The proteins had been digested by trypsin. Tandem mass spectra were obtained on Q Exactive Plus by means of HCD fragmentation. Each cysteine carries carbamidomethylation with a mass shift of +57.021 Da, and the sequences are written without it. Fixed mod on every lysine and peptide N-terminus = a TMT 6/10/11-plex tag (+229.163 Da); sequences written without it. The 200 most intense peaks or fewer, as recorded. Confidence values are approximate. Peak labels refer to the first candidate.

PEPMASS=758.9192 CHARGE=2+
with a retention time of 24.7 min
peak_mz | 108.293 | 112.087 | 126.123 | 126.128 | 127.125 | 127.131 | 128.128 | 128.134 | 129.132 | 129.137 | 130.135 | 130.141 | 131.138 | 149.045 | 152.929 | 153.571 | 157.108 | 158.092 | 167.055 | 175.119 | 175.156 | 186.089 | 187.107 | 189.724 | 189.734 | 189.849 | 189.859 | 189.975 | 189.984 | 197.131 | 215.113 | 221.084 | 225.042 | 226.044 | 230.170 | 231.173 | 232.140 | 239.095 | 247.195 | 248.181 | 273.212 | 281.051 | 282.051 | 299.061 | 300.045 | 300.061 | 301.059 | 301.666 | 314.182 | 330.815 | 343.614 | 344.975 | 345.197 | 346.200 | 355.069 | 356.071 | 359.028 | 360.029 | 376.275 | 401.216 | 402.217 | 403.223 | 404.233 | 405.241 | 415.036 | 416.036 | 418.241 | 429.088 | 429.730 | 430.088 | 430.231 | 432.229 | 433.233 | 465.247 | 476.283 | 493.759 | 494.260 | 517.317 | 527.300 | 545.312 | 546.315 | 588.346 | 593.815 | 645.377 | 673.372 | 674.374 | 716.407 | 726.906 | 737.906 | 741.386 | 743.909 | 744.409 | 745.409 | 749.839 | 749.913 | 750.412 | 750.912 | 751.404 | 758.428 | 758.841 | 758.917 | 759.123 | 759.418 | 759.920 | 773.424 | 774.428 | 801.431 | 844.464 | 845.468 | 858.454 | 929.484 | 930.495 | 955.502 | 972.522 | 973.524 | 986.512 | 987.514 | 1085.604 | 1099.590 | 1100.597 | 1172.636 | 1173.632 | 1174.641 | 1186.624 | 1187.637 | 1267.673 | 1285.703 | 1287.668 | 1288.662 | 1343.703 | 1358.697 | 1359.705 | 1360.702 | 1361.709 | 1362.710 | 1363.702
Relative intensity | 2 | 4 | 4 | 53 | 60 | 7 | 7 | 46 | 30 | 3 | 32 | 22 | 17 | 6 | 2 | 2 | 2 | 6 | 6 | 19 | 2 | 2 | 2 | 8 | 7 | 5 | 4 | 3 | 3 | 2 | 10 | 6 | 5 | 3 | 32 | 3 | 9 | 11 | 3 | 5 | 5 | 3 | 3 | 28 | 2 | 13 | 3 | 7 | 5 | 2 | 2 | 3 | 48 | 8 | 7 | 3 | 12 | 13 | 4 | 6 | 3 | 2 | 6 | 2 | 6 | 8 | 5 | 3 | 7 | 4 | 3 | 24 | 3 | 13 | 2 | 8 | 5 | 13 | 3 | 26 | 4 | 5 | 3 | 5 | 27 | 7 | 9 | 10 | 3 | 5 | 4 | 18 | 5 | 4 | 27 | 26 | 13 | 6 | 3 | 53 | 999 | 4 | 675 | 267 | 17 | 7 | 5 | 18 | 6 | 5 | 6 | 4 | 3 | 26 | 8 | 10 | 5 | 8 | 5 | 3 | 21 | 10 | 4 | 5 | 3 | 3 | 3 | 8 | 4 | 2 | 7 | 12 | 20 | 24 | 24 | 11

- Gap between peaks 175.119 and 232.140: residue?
  The gap is 57.021, which matches glycine (G), residue mass 57.021.

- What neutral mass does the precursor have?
  Computed: 1515.824 Da. Method: (m/z − 1.00728) × 2.

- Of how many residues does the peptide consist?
  Residues: 14.

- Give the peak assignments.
  y1 +R = 175.119 | y2 +G = 232.140 | y4 +SV = 418.241 | y6 +GL = 588.346 | y8 +GA = 716.407 | y9 +G = 773.424 | y10 +A = 844.464 | y11 +Q = 972.522 | y12 +I = 1085.604 | y13 +S = 1172.636 | b1 +D = 345.197 | b2 +S = 432.229 | b3 +I = 545.312 | b4 +Q = 673.372 | b5 +A = 744.409 | b6 +G = 801.431 | b7 +G = 858.454 | b8 +A = 929.484 | b9 +G = 986.512 | b10 +L = 1099.590 | b11 +S = 1186.624 | b12 +V = 1285.703 | y1-H2O = 157.108 | y1-NH3 = 158.092 | y2-NH3 = 215.113 | y3-NH3 = 314.182 | y4-NH3 = 401.216 | y11-NH3 = 955.502 | b3-H2O = 527.300 | b12-H2O = 1267.673 | a2 = 404.233 | a3 = 517.317 | a4 = 645.377 | precursor-H2O++ = 749.913 | precursor++ = 758.917 | int AGG = 186.089 | int SV = 187.107 | R-NH3 immonium = 112.087 | intact tag = 230.170 | tag reporter = 126.123 | tag reporter = 126.128 | tag reporter = 127.125 | tag reporter = 127.131 | tag reporter = 128.128 | tag reporter = 128.134 | tag reporter = 129.132 | tag reporter = 129.137 | tag reporter = 130.135 | tag reporter = 130.141 | tag reporter = 131.138 | intact tag isotope = 231.173 | b1 isotope = 346.200 | y4-NH3 isotope = 402.217 | b2 isotope = 433.233 | b3 isotope = 546.315 | b4 isotope = 674.374 | b5 isotope = 745.409 | precursor-H2O++ isotope = 750.412 | precursor-H2O++ 2nd isotope = 750.912 | precursor++ isotope = 759.418 | precursor++ 2nd isotope = 759.920 | y9 isotope = 774.428 | y10 isotope = 845.468 | b8 isotope = 930.495 | y11 isotope = 973.524 | b9 isotope = 987.514 | b10 isotope = 1100.597 | y13 isotope = 1173.632 | y13 2nd isotope = 1174.641 | b11 isotope = 1187.637

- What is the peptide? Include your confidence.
  DSIQAGGAGLSVGR
Assignment confidence: 0.99
Next best: none close

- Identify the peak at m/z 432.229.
  m/z: 432.229 | Ion: b2 | Description: the first 2 residues (DS), charge 1+

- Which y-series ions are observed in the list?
  y1, y2, y4, y6, y8, y9, y10, y11, y12 and y13.

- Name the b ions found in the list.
  b1, b2, b3, b4, b5, b6, b7, b8, b9, b10, b11 and b12.